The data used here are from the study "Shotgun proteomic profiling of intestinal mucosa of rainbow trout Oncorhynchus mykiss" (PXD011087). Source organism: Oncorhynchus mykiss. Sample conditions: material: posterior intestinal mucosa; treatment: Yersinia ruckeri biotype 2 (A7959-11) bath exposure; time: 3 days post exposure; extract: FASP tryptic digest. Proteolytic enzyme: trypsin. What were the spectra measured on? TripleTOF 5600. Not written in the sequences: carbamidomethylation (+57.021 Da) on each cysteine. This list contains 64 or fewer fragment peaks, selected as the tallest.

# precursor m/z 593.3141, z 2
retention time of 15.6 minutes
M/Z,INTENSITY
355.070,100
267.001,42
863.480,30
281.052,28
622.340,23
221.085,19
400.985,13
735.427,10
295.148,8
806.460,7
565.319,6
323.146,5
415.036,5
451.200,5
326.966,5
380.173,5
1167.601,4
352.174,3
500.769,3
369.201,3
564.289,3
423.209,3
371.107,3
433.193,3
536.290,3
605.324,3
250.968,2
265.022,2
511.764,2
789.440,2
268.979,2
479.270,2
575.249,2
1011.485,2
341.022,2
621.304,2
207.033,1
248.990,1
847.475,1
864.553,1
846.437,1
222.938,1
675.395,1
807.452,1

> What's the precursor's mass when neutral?
That works out to 1184.614 Da: (m/z − 1.00728) × 2.

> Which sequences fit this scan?
AGGHGAIGPVGHR
Match probability: 0.99
Alternatives: n/a

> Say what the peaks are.
- 295.148: y2-17
- 323.146: b4
- 352.174: y3-17
- 369.201: y3
- 380.173: b5
- 423.209: a6
- 433.193: b6-18
- 451.200: b6
- 500.769: y10(2+)
- 536.290: a7
- 564.289: b7
- 565.319: y5
- 605.324: y6-17
- 621.304: b8
- 622.340: y6
- 735.427: y7
- 789.440: y8-17
- 806.460: y8
- 863.480: y9